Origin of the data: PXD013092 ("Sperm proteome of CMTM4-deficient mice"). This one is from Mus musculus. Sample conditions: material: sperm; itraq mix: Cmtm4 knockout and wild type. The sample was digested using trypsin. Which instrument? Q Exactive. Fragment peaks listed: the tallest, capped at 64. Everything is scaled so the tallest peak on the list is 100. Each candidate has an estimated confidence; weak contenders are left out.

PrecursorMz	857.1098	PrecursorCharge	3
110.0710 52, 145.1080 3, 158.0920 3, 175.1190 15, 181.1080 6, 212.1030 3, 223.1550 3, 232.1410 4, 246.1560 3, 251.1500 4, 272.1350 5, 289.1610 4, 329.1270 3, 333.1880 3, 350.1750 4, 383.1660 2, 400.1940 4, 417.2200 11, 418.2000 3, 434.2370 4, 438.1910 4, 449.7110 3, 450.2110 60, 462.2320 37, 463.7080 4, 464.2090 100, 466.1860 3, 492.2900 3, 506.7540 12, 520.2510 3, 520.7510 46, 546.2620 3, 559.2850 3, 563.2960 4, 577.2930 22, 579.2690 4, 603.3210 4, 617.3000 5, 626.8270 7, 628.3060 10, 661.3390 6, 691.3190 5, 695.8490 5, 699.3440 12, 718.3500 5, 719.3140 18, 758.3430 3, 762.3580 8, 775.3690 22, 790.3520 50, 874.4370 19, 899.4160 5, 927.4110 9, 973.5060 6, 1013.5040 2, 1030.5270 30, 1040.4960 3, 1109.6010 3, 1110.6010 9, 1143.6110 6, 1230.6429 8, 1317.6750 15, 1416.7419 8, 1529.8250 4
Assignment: (+144.10)-STEPC(+57.02)AHLLVSSIGVVGTAEQNR - confident, 99%
Chemical formula: C105[13C]3H181N32[15N]O37S | Calculated monoisotopic mass: 2568.3088 Da | Precursor error: -0.5 ppm | Matched intensity: 79% | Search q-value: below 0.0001 | Observed mass: 2568.308 Da | Order not shown by the fragments: none
Peak labels:
110.0710 52 imm H, 145.1080 3 tag ion, 158.0920 3 y1-NH3, 175.1190 15 y1, 181.1080 6 ?, 212.1030 3 ?, 223.1550 3 int HL-CO, 232.1410 4 b1, 246.1560 3 ?, 251.1500 4 int HL, 272.1350 5 y2-NH3, 289.1610 4 y2, 329.1270 3 int PC(+57.02)A, 333.1880 3 b2, 350.1750 4 ?, 383.1660 2 ?, 400.1940 4 y3-NH3, 417.2200 11 y3, 418.2000 3 ?, 434.2370 4 a3, 438.1910 4 ?, 449.7110 3 ?, 450.2110 60 ?, 462.2320 37 b3, 463.7080 4 ?, 464.2090 100 b7++, 466.1860 3 int PC(+57.02)AH, 492.2900 3 ?, 506.7540 12 ?, 520.2510 3 ?, 520.7510 46 b8++, 546.2620 3 y4, 559.2850 3 b4, 563.2960 4 ?, 577.2930 22 b9++, 579.2690 4 int PC(+57.02)AHL, 603.3210 4 ?, 617.3000 5 y5, 626.8270 7 b10++, 628.3060 10 ?, 661.3390 6 b11-H2O++, 691.3190 5 a5, 695.8490 5 ?, 699.3440 12 ?, 718.3500 5 y6, 719.3140 18 b5, 758.3430 3 y7-NH3, 762.3580 8 a6, 775.3690 22 y7, 790.3520 50 b6, 874.4370 19 y8, 899.4160 5 a7, 927.4110 9 b7, 973.5060 6 y9, 1013.5040 2 y10-NH3, 1030.5270 30 y10, 1040.4960 3 b8, 1109.6010 3 ?, 1110.6010 9 ?, 1143.6110 6 y11, 1230.6429 8 y12, 1317.6750 15 y13, 1416.7419 8 y14, 1529.8250 4 y15